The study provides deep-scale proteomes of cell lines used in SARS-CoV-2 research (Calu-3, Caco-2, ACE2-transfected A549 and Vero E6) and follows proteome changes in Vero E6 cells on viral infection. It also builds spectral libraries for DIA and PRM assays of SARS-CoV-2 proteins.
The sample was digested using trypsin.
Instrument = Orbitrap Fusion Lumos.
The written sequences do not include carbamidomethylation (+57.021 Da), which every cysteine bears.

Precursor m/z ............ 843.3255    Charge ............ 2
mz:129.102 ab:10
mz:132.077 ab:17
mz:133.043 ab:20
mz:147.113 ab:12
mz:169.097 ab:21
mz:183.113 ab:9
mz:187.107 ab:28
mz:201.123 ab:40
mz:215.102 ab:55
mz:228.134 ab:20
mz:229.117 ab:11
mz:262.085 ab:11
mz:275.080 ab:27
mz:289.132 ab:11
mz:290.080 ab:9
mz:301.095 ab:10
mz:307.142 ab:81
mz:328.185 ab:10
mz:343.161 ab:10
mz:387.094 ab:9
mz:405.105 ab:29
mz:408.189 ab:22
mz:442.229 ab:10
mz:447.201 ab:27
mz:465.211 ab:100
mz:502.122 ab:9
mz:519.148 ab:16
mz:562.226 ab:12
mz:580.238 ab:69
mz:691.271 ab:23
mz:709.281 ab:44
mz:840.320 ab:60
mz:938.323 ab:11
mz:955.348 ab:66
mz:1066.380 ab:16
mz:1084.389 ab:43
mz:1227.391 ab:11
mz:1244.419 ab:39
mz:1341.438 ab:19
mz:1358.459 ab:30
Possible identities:
#1 VDINCEDMEDGTCK, probability 0.99
Mods: only the fixed ones
Mass error: -0.8 ppm
Backbone bonds with an ion: 12 of 13
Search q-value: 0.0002
Order not fixed by the main ion series: V1-D2
Identified fragments:
465.211: y(4)
307.142: y(2)
580.238: y(5)
955.348: y(8)
840.320: y(7)
215.102: b(2)
709.281: y(6)
1084.389: y(9)
201.123: internal DI-CO
1244.419: y(10)
1358.459: y(11)
405.105: internal CED
187.107: a(2)
275.080: internal NC
447.201: y(4)-H2O
691.271: y(6)-H2O
408.189: y(3)
228.134: internal IN
133.043: imm C(cam)
1341.438: y(11)-NH3
519.148: internal NCED
1066.380: y(9)-H2O
562.226: y(5)-H2O
147.113: y(1)
1227.391: y(10)-NH3
289.132: y(2)-H2O
262.085: internal TC
938.323: y(8)-NH3
229.117: internal DI
343.161: internal DIN
442.229: b(4)
328.185: b(3)
129.102: y(1)-H2O
387.094: internal CED-H2O
290.080: internal CE